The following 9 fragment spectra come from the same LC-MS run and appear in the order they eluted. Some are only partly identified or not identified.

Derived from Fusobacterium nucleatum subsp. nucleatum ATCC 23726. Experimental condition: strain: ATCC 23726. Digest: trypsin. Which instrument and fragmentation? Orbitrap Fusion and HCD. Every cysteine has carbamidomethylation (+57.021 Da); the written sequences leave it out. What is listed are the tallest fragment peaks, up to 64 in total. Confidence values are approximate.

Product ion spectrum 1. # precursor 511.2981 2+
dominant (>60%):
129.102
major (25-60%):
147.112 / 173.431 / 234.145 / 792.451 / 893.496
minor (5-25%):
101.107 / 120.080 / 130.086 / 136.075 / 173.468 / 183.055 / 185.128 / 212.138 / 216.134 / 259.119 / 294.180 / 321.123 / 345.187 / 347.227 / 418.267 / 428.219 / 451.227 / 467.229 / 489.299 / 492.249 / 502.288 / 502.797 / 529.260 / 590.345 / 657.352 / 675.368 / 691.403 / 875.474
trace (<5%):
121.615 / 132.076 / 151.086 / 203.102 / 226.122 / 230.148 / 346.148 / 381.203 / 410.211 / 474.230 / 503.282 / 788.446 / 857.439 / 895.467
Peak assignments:
y1-H2O	129.102
y2	234.145
y8	792.451
y1	147.112
y9	893.496
y3	347.227
y1-NH3	130.086
b7	675.368
y7	691.403
y2-H2O	216.134
b2-H2O	212.138
y5	489.299
b9	875.474
a1	101.107
y4	418.267
y6	590.345
parent-H2O 2+	502.288
int(AI)	185.128
b7-H2O	657.352
b8	788.446
b2	230.148
int(TT)	203.102
Top hit: KTTTTAAISK
Confidence: confident

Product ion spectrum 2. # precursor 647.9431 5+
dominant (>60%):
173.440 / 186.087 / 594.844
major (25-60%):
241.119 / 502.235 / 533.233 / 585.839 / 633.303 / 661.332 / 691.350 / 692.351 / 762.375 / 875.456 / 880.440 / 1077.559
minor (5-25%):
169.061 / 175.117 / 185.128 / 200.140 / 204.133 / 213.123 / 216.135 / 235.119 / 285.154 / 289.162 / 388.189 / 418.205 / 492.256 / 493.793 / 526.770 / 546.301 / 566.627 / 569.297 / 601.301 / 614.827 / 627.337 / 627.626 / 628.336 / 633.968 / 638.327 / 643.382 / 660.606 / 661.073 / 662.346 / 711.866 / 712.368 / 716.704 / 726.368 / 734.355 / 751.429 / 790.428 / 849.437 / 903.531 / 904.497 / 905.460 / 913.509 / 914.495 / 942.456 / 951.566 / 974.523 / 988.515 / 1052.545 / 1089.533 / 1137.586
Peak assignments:
b2	186.087
y7	762.375
y8	875.456
y5	533.233
y6	661.332
y24 3+	880.440
b3	285.154
int(PGSIH)	492.256
y13 2+ M+1	712.368
y13 2+	711.866
b2-NH3	169.061
y4	418.205
y10	1137.586
y9	974.523
y19 3+	716.704
y10 2+	569.297
y15 3+	566.627
b10	951.566
y15 2+	849.437
y1	175.117
y3	289.162
Top hit: GQVLAKPGSIHPHTN[Deamidated]FKGEVYVLTKDEGGR
Confidence: fairly confident

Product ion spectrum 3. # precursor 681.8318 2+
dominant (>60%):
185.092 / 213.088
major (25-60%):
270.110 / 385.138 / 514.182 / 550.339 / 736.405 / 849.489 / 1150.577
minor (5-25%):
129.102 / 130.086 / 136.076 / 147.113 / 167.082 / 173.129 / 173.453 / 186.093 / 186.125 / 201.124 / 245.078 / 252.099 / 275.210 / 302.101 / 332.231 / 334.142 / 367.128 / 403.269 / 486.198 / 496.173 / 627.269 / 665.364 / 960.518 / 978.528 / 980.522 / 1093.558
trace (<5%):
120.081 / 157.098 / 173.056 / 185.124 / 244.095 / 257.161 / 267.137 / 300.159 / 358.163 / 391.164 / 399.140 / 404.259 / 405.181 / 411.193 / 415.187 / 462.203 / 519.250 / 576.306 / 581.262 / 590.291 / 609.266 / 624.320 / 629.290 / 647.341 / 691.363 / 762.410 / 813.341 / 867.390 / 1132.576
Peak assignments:
a2	185.092
b2	213.088
b4	385.138
y7	736.405
y11	1150.577
y8	849.489
b5	514.182
y5	550.339
b3	270.110
y1-H2O	129.102
y3	332.231
y9	978.528
y6	665.364
y4	403.269
int(GK)	186.125
y10	1093.558
y1	147.113
b4-H2O	367.128
int(GDE)	302.101
y9-H2O	960.518
int(DE)	245.078
int(ADF)	334.142
y2	275.210
b5-H2O	496.173
b3-H2O	252.099
y1-NH3	130.086
b6	627.269
Imm-F	120.081
int(GD)	173.056
y11-H2O	1132.576
int(ADFA)	405.181
int(AGK)	257.161
int(DEL)	358.163
int(AGD)	244.095
int(GDEL)	415.187
int(LAD)	300.159
int(DFAG)	391.164
Top hit: [Delta:H(2)C(2)]-DAGDELADFAGKK
Confidence: tentative

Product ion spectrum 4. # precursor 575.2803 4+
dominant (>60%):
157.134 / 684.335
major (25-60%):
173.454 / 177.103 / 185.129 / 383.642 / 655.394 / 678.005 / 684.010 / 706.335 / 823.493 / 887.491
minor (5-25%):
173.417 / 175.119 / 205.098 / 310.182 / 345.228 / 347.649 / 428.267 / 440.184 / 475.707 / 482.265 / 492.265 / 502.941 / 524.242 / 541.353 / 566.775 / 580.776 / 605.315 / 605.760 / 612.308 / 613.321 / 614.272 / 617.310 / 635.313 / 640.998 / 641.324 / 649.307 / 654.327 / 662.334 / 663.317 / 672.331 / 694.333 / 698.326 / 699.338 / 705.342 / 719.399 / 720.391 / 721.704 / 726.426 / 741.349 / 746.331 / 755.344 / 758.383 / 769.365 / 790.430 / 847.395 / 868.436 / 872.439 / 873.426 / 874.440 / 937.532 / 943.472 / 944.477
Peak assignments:
a2	157.134
y6-CH4SO	655.394
y8-CH4SO	823.493
b13 2+	706.335
b2	185.129
y8	887.491
y6	719.399
y3	345.228
y19 3+	705.342
y4-CH4SO	428.267
y4	492.265
y1	175.119
b12 2+	649.307
y5-CH4SO	541.353
y18 3+	662.334
y7	790.430
b16 2+	847.395
y9-CH4SO	937.532
b14-NH3 2+	746.331
Top hit: AIEANNDLAPLHNPANLM[Oxidation]GIR plus a calcium ion in place of two protons (+37.947 Da), site not determined
Confidence: tentative

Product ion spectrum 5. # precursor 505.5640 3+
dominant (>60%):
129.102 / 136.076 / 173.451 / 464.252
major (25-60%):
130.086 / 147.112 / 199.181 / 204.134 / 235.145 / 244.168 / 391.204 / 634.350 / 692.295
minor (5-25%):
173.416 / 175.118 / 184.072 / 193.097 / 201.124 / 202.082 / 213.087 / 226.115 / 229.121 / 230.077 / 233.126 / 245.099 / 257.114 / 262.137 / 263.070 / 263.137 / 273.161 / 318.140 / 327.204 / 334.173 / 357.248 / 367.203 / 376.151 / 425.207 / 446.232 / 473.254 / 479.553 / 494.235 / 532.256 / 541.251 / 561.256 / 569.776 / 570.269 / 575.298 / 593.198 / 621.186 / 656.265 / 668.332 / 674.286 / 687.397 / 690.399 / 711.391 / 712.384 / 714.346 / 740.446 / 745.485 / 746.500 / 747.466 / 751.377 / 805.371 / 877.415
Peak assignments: -
Top hit: unassigned

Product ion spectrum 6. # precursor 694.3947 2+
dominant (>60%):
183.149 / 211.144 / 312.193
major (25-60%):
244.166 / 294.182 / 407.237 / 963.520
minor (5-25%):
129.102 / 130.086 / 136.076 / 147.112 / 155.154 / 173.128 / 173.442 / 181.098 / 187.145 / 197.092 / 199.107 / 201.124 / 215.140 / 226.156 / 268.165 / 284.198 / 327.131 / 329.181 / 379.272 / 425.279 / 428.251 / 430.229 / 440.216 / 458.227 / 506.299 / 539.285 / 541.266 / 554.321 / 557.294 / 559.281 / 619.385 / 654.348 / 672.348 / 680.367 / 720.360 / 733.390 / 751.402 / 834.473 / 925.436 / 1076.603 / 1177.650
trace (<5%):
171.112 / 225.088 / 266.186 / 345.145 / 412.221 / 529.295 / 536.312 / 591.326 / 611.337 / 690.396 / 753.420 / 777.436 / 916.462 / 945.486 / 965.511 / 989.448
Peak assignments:
b2	211.144
a2	183.149
b3	312.193
y2	244.166
b3-H2O	294.182
y9	963.520
y8	834.473
y11	1177.650
y1	147.112
y4	506.299
y1-H2O	129.102
b8-H2O	751.402
int(TI-CO)	187.145
y10	1076.603
Imm-Y	136.076
int(TI)	215.140
y2-H2O	226.156
b7-H2O	680.367
int(GSAI)	329.181
b5	554.321
b4	425.279
y5	619.385
a3	284.198
y1-NH3	130.086
b6	611.337
b5-H2O	536.312
Top hit: [Delta:H(2)C(2)]-IATIEGSAIVYPK
Confidence: fairly confident

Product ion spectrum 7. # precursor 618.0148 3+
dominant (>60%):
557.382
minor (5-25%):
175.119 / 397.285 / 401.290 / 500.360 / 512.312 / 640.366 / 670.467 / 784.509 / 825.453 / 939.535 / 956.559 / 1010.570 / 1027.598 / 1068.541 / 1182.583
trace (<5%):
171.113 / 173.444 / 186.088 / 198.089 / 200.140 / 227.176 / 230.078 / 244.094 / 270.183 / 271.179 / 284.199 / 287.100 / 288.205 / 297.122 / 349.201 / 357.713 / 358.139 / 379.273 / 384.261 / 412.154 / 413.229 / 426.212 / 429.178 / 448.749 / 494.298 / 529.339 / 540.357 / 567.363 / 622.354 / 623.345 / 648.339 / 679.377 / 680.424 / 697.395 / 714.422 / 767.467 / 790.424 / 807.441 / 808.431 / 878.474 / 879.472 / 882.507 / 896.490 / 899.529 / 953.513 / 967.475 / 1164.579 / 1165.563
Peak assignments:
y5	557.382
y3	401.290
b11	1182.583
y1	175.119
y6	670.467
y9	956.559
b7	825.453
y7	784.509
y4	500.360
b10	1068.541
y9-NH3	939.535
b4	512.312
b3	397.285
y10	1027.598
y10-NH3	1010.570
b5	640.366
b8	896.490
y2	288.205
int(DQ)	244.094
b6	697.395
int(IGV)	270.183
y2-NH3	271.179
b1	171.113
b7-NH3	808.431
int(GDN)	287.100
y3-NH3	384.261
int(QG)	186.088
b11-NH3	1165.563
b6 2+	349.201
int(DQGQ)	429.178
int(AGDN)	358.139
int(DN)	230.078
b7-H2O	807.441
y8-NH3	882.507
b5-NH3	623.345
b8 2+	448.749
b8-NH3	879.472
b3-H2O	379.273
b6-H2O	679.377
b11-H2O	1164.579
b7 2+	413.229
b9	953.513
b8-H2O	878.474
b2	284.199
b12 2+	648.339
y5-NH3	540.357
int(LL)	227.176
b4-H2O	494.298
Top hit: [Acetyl]-KLLDQGQAGDNIGVLLR
Confidence: fairly confident

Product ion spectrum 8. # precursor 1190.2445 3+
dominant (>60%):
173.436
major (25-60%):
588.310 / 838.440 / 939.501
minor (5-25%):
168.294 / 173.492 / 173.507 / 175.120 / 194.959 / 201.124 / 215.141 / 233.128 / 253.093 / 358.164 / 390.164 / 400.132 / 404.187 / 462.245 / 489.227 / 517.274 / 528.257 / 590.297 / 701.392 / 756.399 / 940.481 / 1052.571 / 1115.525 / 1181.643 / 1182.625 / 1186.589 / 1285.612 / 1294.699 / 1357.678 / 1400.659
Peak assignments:
y5	588.310
y8	939.501
y7	838.440
y9	1052.571
y1	175.120
y6	701.392
y4	517.274
int(SL)	201.124
y11	1294.699
b13	1400.659
b12	1285.612
y3	404.187
y10	1181.643
b10	1115.525
int(IT)	215.141
Top hit: VDITSQNHGYAVDIDSLNDTDLELTHIAINDR picked at isotope +1
Confidence: leaning
Could also be: VDITSQNHGYAVDIDSLN[Deamidated]DTDLELTHIAINDR [doubtful]
Either deamidation, or the instrument picked a heavier isotope.

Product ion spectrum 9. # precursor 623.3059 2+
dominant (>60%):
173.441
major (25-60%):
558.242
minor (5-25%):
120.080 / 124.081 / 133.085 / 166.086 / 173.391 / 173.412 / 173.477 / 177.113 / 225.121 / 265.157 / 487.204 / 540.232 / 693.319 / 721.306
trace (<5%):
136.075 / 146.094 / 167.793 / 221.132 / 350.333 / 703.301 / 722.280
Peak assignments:
b5	558.242
b6	721.306
Imm-F	120.080
b4	487.204
y2	265.157
y1	166.086
b5-H2O	540.232
b2-H2O	225.121
b6-H2O	703.301
Imm-Y	136.075
Top hit: [Acetyl]-LSEDAYFIVF
Confidence: fairly confident